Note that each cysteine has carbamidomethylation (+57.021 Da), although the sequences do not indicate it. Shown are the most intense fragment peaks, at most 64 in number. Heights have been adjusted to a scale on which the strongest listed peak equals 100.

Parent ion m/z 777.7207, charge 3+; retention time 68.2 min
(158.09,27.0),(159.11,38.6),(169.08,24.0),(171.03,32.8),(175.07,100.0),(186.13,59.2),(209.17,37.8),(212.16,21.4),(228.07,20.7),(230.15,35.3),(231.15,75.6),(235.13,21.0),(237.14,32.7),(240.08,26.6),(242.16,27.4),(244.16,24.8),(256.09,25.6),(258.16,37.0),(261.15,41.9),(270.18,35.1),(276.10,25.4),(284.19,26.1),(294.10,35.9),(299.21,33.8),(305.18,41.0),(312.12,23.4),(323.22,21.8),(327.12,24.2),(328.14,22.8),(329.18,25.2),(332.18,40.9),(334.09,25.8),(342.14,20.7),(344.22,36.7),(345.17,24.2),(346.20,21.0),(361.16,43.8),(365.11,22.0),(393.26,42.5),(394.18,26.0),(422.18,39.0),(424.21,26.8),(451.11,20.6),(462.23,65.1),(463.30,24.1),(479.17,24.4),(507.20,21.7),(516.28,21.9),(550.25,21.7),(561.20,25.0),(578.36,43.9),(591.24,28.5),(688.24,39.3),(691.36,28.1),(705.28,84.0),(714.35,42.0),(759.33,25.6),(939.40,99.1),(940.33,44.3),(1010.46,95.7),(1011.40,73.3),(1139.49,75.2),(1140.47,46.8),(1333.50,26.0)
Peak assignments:
  175.07 y1
  361.16 y2
  462.23 y3
  591.24 y4
  705.28 y5
  939.40 y7
  1010.46 y8
  1139.49 y9
  186.13 b2
  323.22 b3
  422.18 b4
  479.17 b5
  240.08 b5^2
  578.36 b6
  691.36 b7
  759.33 y6-17
  169.08 b2-17
  305.18 b3-18
  158.09 a2 or y1-17
  561.20 b6-17 or y9-18^2
  159.11 immonium W
  463.30 y3 13C
  940.33 y7 13C
  1011.40 y8 13C
  1140.47 y9 13C
Candidates:
1. GKHVGVLQGSTQEAYANETWR 99%
Modifications: none
Elemental formula: C101H155N31O33
Mass error: -0.0 ppm
Intensity explained: 51%
Bonds covered: 14 of 20
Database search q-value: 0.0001
Stretches of unproven order: G1-K2, Q8-Q12, Y15-A16

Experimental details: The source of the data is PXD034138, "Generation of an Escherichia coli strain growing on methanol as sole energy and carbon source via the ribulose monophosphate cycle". Biological source: Escherichia coli. The digestion used trypsin. Data were collected on Orbitrap Fusion Lumos. Fragment masses are of low resolution, good to about 0.5 m/z.